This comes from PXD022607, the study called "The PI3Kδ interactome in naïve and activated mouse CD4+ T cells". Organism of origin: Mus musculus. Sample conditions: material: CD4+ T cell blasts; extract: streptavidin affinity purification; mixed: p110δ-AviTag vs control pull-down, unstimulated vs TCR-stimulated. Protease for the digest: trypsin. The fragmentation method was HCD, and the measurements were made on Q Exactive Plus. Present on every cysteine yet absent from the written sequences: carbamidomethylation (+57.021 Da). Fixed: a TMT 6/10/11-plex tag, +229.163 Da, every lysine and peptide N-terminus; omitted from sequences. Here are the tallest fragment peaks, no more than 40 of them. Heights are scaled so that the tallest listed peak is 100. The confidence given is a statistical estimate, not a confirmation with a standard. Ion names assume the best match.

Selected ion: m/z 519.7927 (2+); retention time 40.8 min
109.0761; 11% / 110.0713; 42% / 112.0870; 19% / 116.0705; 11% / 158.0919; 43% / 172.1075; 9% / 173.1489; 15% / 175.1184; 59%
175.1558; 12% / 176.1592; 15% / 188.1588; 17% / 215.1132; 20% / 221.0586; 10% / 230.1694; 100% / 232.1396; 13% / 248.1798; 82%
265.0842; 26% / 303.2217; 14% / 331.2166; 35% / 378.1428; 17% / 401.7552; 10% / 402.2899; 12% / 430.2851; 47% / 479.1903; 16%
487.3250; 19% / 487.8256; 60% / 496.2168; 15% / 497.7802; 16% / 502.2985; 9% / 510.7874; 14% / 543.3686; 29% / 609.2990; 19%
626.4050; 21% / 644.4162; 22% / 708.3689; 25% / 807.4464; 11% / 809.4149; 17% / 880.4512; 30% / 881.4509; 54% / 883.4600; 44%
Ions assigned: 112.09 R-NH3 immonium; 158.09 y1-NH3; 175.12 y1; 215.11 y2-NH3; 221.06 internal M(diox)G; 230.17 cleaved tag; 232.14 y2; 265.08 internal TM(diox); 303.22 a1; 331.22 b1; 378.14 y3-NH3; 402.29 a2; 430.29 b2; 479.19 y4-NH3; 496.22 y4; 510.79 precursor-H2O++; 543.37 b3; 609.30 y5; 626.41 b4-H2O; 644.42 b4; 708.37 y6; 807.45 b5
Proposed sequence: TVITM(diox)GR, 0.90
PTMs: dioxidation on M5
Calculated mass: 1037.5742 Da
Share of listed intensity explained: 55%
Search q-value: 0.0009
From protein: Dedicator of cytokinesis protein 2 (Dock2, Q8C3J5)
Residues: 921-927
Neutral mass: 1037.571 Da
Order not fixed by the main ion series: none